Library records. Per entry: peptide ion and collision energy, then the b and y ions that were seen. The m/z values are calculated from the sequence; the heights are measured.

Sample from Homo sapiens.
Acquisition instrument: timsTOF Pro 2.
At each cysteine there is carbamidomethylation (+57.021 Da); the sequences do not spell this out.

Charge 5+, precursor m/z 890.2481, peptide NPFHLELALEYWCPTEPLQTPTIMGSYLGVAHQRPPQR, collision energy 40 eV
<peaks>
mass=497.283, height=254 "y4"
mass=518.285, height=815 "b9^2"
mass=573.318, height=284 "y10^2"
mass=582.806, height=938 "b10^2"
mass=609.314, height=553 "b5"
mass=629.860, height=761 "y11^2"
mass=711.392, height=522 "y12^2"
mass=738.357, height=860 "b6"
mass=754.908, height=476 "y13^2"
mass=757.377, height=684 "b12^2"
mass=783.418, height=622 "y14^2"
mass=837.393, height=715 "b13^2"
mass=848.939, height=715 "y15^2"
mass=851.441, height=346 "b7"
mass=885.919, height=715 "b14^2"
mass=905.481, height=569 "y16^2"
mass=922.478, height=676 "b8"
mass=936.443, height=553 "b15^2"
mass=956.005, height=753 "y17^2"
mass=1004.531, height=999 "y18^2"
mass=1035.562, height=438 "b9"
mass=1055.055, height=938 "y19^2"
mass=1119.084, height=500 "y20^2"
mass=1145.629, height=177 "y10"
mass=1164.605, height=415 "b10"
mass=1220.586, height=484 "b20^2"
mass=1224.152, height=761 "y22^2"
mass=1327.668, height=538 "b11"
mass=1387.724, height=699 "y25^2"
mass=1513.725, height=277 "b26^2"
mass=1642.311, height=69 "y28^2"
mass=1673.778, height=500 "b13"
</peaks>

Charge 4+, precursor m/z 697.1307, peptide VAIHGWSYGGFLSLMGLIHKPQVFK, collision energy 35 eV
<peaks>
mass=421.256, height=184 "b4"
mass=442.261, height=394 "y7^2"
mass=478.277, height=207 "b5"
mass=498.803, height=430 "y8^2"
mass=514.751, height=427 "b10^2"
mass=521.308, height=197 "y4"
mass=583.856, height=414 "y10^2"
mass=588.285, height=417 "b11^2"
mass=618.361, height=348 "y5"
mass=649.376, height=312 "y11^2"
mass=664.357, height=210 "b6"
mass=688.343, height=319 "b13^2"
mass=705.918, height=315 "y12^2"
mass=746.456, height=177 "y6"
mass=749.434, height=999 "y13^2"
mass=751.389, height=309 "b7"
mass=805.976, height=263 "y14^2"
mass=879.510, height=250 "y15^2"
mass=883.515, height=131 "y7"
mass=908.021, height=322 "y16^2"
mass=914.452, height=69 "b8"
mass=936.532, height=283 "y17^2"
mass=971.473, height=227 "b9"
mass=1028.495, height=256 "b10"
mass=1166.704, height=125 "y10"
mass=1175.563, height=283 "b11"
mass=1288.647, height=122 "b12"
mass=1297.745, height=112 "y11"
</peaks>

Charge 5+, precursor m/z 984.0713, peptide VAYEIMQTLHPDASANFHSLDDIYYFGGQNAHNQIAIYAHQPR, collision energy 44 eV
<peaks>
mass=334.176, height=650 "b3"
mass=442.741, height=678 "y7^2"
mass=463.219, height=447 "b4"
mass=478.259, height=671 "y8^2"
mass=537.289, height=685 "y4"
mass=576.303, height=391 "b5"
mass=593.800, height=63 "b10^2"
mass=608.326, height=545 "y5"
mass=655.852, height=929 "y11^2"
mass=707.343, height=405 "b6"
mass=724.381, height=238 "y12^2"
mass=771.390, height=629 "y6"
mass=814.393, height=133 "b15^2"
mass=835.402, height=461 "b7"
mass=884.474, height=377 "y7"
mass=909.461, height=999 "y16^2"
mass=936.450, height=335 "b8"
mass=937.972, height=699 "y17^2"
mass=955.511, height=405 "y8"
mass=1011.506, height=818 "y18^2"
mass=1013.478, height=657 "b18^2"
mass=1049.534, height=286 "b9"
mass=1093.038, height=328 "y19^2"
mass=1174.570, height=468 "y20^2"
mass=1186.593, height=419 "b10"
mass=1196.653, height=398 "y10"
mass=1231.112, height=133 "y21^2"
mass=1366.637, height=454 "b24^2"
mass=1446.197, height=782 "y25^2"
</peaks>

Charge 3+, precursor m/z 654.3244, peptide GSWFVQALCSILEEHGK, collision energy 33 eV
<peaks>
mass=331.140, height=699 "b3"
mass=470.236, height=340 "y4"
mass=478.208, height=123 "b4"
mass=536.758, height=454 "y9^2"
mass=577.277, height=204 "b5"
mass=593.300, height=431 "y10^2"
mass=599.278, height=681 "y5"
mass=628.819, height=495 "y11^2"
mass=692.848, height=504 "y12^2"
mass=712.362, height=704 "y6"
mass=742.382, height=999 "y13^2"
mass=776.373, height=223 "b7"
mass=815.917, height=790 "y14^2"
mass=825.446, height=354 "y7"
mass=889.457, height=209 "b8"
mass=908.956, height=459 "y15^2"
mass=912.479, height=608 "y8"
mass=1072.509, height=531 "y9"
mass=1185.593, height=254 "y10"
mass=1256.630, height=250 "y11"
mass=1384.689, height=450 "y12"
mass=1483.757, height=191 "y13"
</peaks>

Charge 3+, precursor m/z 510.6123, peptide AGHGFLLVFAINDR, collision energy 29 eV
<peaks>
mass=323.146, height=285 "b4"
mass=368.193, height=251 "y6^2"
mass=398.229, height=225 "b8^2"
mass=404.189, height=364 "y3"
mass=470.215, height=288 "b5"
mass=507.282, height=213 "b10^2"
mass=517.273, height=750 "y4"
mass=583.299, height=999 "b6"
mass=588.310, height=839 "y5"
mass=678.359, height=117 "b13^2"
mass=696.383, height=762 "b7"
mass=735.378, height=594 "y6"
mass=795.451, height=393 "b8"
mass=834.447, height=297 "y7"
mass=942.520, height=137 "b9"
mass=1013.557, height=266 "b10"
</peaks>

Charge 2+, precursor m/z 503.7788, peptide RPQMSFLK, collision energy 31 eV
<peaks>
mass=254.161, height=999 "b2"
mass=382.220, height=585 "b3"
mass=494.297, height=648 "y4"
mass=513.260, height=675 "b4"
mass=600.292, height=774 "b5"
mass=625.338, height=603 "y5"
mass=747.361, height=621 "b6"
mass=850.449, height=900 "y7"
mass=860.445, height=648 "b7"
</peaks>

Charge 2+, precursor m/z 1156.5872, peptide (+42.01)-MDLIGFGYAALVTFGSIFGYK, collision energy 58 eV
<peaks>
mass=402.169, height=934 "b3"
mass=514.266, height=830 "y4"
mass=572.275, height=726 "b5"
mass=719.343, height=779 "b6"
mass=771.404, height=818 "y7"
mass=918.472, height=156 "y8"
mass=939.428, height=260 "b8"
mass=1010.465, height=843 "b9"
mass=1019.520, height=999 "y9"
mass=1118.588, height=934 "y10"
mass=1231.672, height=753 "y11"
</peaks>

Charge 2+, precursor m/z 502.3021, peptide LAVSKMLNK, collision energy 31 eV
<peaks>
mass=284.197, height=320 "b3"
mass=505.280, height=180 "y4"
mass=633.375, height=328 "y5"
mass=720.407, height=395 "y6"
mass=819.476, height=999 "y7"
mass=857.491, height=158 "b8"
mass=890.513, height=166 "y8"
</peaks>

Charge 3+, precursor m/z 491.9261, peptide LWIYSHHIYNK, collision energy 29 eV
<peaks>
mass=269.155, height=68 "y4^2"
mass=300.171, height=398 "b2"
mass=413.255, height=143 "b3"
mass=424.219, height=413 "y3"
mass=449.730, height=556 "y7^2"
mass=531.262, height=714 "y8^2"
mass=537.303, height=548 "y4"
mass=587.804, height=751 "y9^2"
mass=607.311, height=68 "b9^2"
mass=674.362, height=743 "y5"
mass=680.844, height=999 "y10^2"
mass=811.421, height=654 "y6"
mass=898.453, height=623 "y7"
mass=937.468, height=503 "b7"
mass=1061.516, height=774 "y8"
mass=1174.600, height=368 "y9"
</peaks>